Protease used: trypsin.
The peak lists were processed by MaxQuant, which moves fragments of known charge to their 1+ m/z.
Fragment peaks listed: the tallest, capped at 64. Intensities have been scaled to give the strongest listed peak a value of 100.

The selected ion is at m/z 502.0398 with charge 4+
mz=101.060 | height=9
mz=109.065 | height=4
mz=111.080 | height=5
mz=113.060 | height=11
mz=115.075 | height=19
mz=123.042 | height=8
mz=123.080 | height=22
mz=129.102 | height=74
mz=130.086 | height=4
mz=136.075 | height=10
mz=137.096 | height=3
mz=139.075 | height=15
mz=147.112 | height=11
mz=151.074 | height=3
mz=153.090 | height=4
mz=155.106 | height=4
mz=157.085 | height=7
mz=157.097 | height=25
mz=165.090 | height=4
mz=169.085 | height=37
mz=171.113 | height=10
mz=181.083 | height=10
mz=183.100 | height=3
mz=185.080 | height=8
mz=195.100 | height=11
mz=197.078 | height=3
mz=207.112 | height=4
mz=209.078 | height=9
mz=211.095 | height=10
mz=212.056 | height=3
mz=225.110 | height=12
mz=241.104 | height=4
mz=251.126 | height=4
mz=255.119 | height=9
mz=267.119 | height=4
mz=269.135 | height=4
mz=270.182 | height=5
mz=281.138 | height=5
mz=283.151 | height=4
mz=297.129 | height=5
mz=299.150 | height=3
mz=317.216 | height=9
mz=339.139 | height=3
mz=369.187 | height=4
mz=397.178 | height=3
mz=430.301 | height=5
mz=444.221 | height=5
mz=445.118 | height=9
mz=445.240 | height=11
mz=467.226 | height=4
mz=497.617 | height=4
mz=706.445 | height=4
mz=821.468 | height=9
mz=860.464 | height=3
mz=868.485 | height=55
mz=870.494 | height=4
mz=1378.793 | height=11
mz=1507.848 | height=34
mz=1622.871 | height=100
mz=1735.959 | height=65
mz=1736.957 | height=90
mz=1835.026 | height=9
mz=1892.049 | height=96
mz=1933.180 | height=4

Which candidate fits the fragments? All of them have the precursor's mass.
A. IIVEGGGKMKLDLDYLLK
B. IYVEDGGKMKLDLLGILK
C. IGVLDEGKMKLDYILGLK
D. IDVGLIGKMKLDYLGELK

C, that is, IGVLDEGKMKLDYILGLK. Tally of matched b and y ions: 2 for A, 3 for B, 14 for C and 3 for D.

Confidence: 0.99
Assigned peaks:
- 129.102: y1-H2O
- 130.086: y1-NH3
- 136.075: immonium Y
- 147.112: y1
- 157.097: GV internal
- 171.113: b2
- 270.182: b3
- 317.216: y3
- 430.301: y4
- 706.445: y6
- 821.468: y7
- 868.485: y15 2+
- 1378.793: y12
- 1507.848: y13
- 1622.871: y14
- 1735.959: y15
- 1736.957: y15 M+1
- 1835.026: y16
- 1892.049: y17